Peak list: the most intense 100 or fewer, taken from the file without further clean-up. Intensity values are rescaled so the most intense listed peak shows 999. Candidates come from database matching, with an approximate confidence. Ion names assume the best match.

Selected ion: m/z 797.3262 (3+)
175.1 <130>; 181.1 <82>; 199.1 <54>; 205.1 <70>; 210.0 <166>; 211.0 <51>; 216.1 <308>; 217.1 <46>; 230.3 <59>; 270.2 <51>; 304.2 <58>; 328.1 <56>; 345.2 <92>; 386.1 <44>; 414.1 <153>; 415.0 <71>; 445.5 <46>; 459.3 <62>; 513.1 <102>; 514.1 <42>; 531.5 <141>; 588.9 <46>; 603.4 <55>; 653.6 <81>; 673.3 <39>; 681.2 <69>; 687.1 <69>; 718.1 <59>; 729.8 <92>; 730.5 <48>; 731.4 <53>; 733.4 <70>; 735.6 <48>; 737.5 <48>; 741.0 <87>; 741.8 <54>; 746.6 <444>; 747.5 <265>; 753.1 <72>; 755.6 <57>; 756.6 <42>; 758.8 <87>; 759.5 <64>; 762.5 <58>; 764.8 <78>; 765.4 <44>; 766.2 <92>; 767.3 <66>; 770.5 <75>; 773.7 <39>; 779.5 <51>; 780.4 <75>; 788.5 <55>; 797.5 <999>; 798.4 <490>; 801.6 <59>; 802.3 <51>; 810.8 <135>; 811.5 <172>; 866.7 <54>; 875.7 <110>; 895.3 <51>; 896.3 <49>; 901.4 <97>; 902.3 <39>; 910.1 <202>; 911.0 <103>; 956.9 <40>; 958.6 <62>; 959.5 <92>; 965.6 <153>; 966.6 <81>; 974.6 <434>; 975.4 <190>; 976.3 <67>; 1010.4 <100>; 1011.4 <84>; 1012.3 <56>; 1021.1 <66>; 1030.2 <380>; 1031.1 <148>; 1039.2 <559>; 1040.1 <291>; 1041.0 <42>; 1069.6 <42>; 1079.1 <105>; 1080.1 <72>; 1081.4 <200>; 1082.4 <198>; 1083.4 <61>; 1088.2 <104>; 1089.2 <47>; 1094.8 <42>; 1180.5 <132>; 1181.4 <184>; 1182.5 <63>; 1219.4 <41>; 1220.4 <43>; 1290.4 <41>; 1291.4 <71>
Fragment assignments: 175.1 y1, 199.1 b2-NH3, 216.1 b2, 230.3 y3++, 328.1 b3-NH3, 345.2 b3, 445.5 y7++, 459.3 y3, 531.5 y9++, 588.9 y10++, 653.6 y11++, 673.3 y5, 718.1 y12++, 746.6 y13++, 764.8 prec-H3PO4+++, 875.7 y15++, 910.1 y16-H3PO4++, 974.6 y17-H3PO4++, 1030.2 b18++, 1039.2 y18-H3PO4++, 1088.2 y18++
Peptide call: SQEES(ph)EEGEEDATSEVDKRR
Assignment confidence: confident, 98%
Also possible: nothing close
Modifications: phosphorylation on S5 | Elemental formula: C89H145N28O47P | Share of listed intensity explained: 31% | Bond coverage: 13 of 19 | Protein match: Secretogranin-1 (CHGB, P05060) | Protein positions: 259-278 | Order not fixed by the main ion series: S1-Q2, E4-S5, A12-T13, S14-E15, V16-D17

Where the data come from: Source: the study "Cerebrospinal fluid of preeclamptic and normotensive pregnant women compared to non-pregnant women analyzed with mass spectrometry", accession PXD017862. Derived from Homo sapiens. Conditions of this sample: material: cerebrospinal fluid; clinical group: non-pregnant. enzyme=trypsin. The peptide ions were fragmented by HCD; the mass spectrometer was Orbitrap Fusion Lumos. Fragments were measured at unit resolution, so match them within 0.5 m/z.